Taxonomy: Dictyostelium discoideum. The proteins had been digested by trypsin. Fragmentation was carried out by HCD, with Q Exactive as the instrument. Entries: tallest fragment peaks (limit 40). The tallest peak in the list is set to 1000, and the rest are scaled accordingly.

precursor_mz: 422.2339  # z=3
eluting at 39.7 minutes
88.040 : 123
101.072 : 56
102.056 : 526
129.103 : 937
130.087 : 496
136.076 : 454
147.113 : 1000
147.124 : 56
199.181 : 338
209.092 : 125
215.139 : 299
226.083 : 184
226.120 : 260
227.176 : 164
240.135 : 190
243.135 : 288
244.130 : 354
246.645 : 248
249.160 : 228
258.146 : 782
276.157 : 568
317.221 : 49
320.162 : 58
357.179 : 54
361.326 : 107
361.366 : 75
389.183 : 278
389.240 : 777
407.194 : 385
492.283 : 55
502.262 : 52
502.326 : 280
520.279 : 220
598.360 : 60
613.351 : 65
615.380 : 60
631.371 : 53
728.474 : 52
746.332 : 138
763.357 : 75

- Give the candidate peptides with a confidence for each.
  DKYINELLEK
Match probability: 99%

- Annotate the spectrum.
  y(1) at 147.113, y(1)-H2O at 129.103, y(2)-H2O at 258.146, y(3) at 389.240, y(2) at 276.157, imm(E) at 102.056, y(1)-NH3 at 130.087, imm(Y) at 136.076, b(3) at 407.194, b(2) at 244.130, LL-CO internal at 199.181, EL-CO internal at 215.139, EL internal at 243.135, y(4) at 502.326, b(3)-H2O at 389.183, b(2)-H2O at 226.120, b(4) at 520.279, LL internal at 227.176, b(6)-NH3 at 746.332, a(1) at 88.040, b(6) at 763.357, y(5)-H2O at 613.351, a(4) at 492.283, INE internal at 357.179, y(5) at 631.371

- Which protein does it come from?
  PH domain-containing protein DDB_G0275795 (DDB_G0275795, Q1ZXL0), residues 636 to 645.